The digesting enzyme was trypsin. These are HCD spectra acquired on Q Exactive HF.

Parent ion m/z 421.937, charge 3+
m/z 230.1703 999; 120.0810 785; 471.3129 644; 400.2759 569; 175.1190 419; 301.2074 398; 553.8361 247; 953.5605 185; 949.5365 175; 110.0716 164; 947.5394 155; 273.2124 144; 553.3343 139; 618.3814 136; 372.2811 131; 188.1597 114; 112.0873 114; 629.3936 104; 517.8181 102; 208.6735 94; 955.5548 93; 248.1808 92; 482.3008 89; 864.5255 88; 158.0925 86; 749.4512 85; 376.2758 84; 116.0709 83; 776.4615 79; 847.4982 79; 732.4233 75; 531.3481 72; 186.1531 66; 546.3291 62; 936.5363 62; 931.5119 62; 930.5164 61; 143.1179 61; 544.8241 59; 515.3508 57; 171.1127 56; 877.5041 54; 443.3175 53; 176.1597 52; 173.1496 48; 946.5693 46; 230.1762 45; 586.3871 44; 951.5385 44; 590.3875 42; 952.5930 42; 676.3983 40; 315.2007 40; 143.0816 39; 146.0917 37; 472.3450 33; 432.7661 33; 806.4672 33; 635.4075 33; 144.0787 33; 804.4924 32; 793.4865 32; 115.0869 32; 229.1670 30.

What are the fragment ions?
- tag ion, 230.1703
- imm F, 120.0810
- b3, 471.3129
- b2, 400.2759
- y1, 175.1190
- b1, 301.2074
- a1, 273.2124
- b4, 618.3814
- a2, 372.2811
- imm R-NH3, 112.0873
- y3-NH3, 629.3936
- y6^2+, 482.3008
- y5, 864.5255
- y1-NH3, 158.0925
- y4-NH3, 776.4615
- y5-NH3, 847.4982
- b5, 732.4233
- int(VA-CO), 143.1179
- y2-NH3, 515.3508
- int(VA), 171.1127
- a3, 443.3175
- y6-NH3, 946.5693
- a4, 590.3875
- y3-NH3^2+, 315.2007
- y5^2+, 432.7661
- y4, 793.4865

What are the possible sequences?
(tmt)-AVAFNK(tmt)R, high, 99%